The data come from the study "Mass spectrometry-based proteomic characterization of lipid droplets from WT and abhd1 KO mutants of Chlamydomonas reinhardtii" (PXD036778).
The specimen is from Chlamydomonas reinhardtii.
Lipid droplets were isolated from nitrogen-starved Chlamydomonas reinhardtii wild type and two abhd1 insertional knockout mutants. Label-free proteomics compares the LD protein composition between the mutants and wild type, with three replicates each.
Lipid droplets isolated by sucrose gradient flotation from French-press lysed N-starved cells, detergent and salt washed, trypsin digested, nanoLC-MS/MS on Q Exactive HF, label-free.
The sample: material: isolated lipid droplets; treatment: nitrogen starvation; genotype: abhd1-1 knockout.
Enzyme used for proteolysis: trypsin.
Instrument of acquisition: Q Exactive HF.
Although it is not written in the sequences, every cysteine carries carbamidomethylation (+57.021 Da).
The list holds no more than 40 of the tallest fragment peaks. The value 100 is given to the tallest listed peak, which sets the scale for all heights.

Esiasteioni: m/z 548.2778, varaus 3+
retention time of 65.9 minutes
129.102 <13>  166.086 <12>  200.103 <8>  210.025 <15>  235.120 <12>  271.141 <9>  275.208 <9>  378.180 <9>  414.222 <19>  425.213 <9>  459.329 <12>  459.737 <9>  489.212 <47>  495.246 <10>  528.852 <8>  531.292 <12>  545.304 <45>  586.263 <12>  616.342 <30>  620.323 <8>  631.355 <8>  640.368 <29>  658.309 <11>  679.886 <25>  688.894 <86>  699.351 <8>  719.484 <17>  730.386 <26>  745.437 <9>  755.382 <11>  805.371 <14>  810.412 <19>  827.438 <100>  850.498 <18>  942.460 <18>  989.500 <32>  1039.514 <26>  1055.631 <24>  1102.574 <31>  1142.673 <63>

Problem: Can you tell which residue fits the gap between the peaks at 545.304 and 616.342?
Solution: gap=71.038; residue=alanine (A); residue mass=71.037

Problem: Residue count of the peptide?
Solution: A total of 17 residues.

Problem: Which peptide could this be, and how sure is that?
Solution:
1. GAAAVYAPDPNAGALER, 0.99

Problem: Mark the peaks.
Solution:
| m/z | ion |
|---|---|
| 827.438 | y_8 |
| 545.304 | y_5 |
| 616.342 | y_6 |
| 730.386 | y_7 |
| 1039.514 | y_10 |
| 810.412 | y_8-NH3 |
| 414.222 | y_8++ |
| 942.460 | y_9 |
| 271.141 | b_4 |
| 200.103 | b_3 |

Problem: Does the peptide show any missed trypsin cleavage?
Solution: Zero.

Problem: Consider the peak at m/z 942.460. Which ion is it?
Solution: m/z 942.460 is identified as y_9, representing the last 9 residues (DPNAGALER), charge 1+.

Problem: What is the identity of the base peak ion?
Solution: The peak at m/z 827.438 is the ion y_8, which here means the last 8 residues (PNAGALER), charge 1+.